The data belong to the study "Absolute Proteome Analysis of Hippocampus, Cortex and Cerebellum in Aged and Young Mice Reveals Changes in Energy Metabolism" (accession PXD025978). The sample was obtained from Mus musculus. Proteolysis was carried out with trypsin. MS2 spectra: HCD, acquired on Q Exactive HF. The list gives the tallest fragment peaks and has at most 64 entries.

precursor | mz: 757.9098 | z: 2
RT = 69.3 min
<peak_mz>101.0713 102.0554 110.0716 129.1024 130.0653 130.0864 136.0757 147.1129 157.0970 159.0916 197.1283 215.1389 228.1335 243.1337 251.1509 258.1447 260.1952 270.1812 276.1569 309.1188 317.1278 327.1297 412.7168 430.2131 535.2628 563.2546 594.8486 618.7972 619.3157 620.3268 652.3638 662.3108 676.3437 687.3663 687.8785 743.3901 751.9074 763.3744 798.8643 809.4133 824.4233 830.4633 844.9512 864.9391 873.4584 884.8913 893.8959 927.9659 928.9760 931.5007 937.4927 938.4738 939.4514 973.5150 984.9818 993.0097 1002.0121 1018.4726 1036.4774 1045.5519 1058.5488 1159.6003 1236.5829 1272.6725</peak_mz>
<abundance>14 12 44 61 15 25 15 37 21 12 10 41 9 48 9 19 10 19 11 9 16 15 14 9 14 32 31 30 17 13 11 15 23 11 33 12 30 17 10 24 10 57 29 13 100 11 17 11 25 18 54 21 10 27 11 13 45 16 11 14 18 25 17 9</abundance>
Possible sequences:
1) EIINNTPLGSSELK (99%)
Modified residues: none
Formula: C65H111N17O24
Calculated monoisotopic mass: 1513.7988 Da
Matched intensity: 28%
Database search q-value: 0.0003
Stretches of unproven order: E1-I2, P7-L8, G9-E12
Peak annotations: 102.0554 is a1, 129.1024 is y1-H2O, 130.0864 is y1-NH3, 147.1129 is y1, 215.1389 is a2, 243.1337 is b2, 258.1447 is internal LGS, 260.1952 is y2, 620.3268 is y6, 830.4633 is y8, 931.5007 is y9, 1045.5519 is y10, 1159.6003 is y11, 1272.6725 is y12